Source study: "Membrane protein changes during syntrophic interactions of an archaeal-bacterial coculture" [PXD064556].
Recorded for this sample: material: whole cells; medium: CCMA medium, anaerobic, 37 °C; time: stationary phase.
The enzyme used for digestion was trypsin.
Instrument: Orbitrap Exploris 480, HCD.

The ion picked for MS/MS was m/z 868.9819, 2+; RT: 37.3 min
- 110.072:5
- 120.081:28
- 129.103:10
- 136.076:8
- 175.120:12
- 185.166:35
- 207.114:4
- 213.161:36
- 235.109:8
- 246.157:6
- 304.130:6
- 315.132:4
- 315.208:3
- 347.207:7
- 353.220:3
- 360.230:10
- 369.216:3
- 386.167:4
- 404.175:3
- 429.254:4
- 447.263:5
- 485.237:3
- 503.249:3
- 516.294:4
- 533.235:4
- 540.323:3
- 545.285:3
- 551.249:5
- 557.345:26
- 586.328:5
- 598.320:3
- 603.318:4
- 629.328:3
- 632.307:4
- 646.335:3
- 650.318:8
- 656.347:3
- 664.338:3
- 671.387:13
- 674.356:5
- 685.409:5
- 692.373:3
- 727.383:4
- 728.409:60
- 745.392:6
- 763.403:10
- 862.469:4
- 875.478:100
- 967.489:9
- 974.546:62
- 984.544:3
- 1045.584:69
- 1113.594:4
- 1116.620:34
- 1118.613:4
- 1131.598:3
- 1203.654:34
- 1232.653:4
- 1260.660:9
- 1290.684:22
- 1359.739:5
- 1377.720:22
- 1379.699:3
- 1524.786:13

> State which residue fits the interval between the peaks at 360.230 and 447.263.
That is a gap of 87.033, so it matches serine (S) (residue mass 87.032).

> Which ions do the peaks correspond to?
mz,ion
175.120,y1+ +R
246.157,y2+ +A
347.207,y3+ +T
557.345,y5+ +PL
671.387,y6+ +N
728.409,y7+ +G
875.478,y8+ +F
974.546,y9+ +V
1045.584,y10+ +A
1116.620,y11+ +A
1203.654,y12+ +S
1290.684,y13+ +S
1377.720,y14+ +S
1524.786,y15+ +F
213.161,b2+ +LV
360.230,b3+ +F
447.263,b4+ +S
763.403,b8+
862.469,b9+ +V
429.254,b4-H2O+
603.318,b6-H2O+
674.356,b7-H2O+
745.392,b8-H2O+
185.166,a2+
207.114,int(FS-CO)
235.109,int(FS)
120.081,imm F

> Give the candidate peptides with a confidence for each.
#1 LVFSSSAAVFGNPLTAR 0.90

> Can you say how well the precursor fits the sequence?
The theoretical m/z is 868.9701, which gives an error of +13.5 ppm.

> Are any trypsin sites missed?
There are none.